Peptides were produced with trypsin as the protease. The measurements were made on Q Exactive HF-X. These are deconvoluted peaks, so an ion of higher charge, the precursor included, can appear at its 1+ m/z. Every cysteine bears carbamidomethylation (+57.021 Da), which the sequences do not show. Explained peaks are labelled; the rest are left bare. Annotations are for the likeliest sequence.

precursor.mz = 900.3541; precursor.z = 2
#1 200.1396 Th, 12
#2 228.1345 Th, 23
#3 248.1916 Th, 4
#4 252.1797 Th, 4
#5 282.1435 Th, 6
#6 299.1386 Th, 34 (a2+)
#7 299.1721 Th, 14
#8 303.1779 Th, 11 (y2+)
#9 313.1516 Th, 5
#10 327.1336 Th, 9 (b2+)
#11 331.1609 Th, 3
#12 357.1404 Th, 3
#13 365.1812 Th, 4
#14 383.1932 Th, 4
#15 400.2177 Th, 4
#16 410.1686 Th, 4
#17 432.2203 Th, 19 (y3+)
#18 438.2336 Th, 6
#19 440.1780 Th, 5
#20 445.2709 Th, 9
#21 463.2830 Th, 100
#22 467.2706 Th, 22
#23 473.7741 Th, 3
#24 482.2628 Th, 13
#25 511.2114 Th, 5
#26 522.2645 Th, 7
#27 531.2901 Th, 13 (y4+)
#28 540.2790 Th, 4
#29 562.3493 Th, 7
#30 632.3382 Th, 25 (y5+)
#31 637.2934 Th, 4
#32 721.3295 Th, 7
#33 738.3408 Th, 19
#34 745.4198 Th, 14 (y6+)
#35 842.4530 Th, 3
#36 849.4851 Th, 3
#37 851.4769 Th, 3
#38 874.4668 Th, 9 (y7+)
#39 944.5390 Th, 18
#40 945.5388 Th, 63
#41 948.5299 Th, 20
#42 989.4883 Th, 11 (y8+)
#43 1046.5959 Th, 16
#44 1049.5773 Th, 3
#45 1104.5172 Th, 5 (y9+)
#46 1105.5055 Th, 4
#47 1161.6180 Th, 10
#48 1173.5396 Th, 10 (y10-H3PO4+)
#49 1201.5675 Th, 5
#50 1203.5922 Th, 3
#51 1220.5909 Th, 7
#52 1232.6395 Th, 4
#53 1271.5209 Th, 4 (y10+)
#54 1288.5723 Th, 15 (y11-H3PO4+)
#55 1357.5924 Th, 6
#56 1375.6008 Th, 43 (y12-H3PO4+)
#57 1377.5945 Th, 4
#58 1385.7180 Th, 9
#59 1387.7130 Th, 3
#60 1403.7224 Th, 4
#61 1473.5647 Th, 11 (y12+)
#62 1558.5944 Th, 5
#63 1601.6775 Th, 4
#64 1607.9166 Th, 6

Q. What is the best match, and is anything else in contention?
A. YYSDS(+79.97)DDELTVEQR 0.99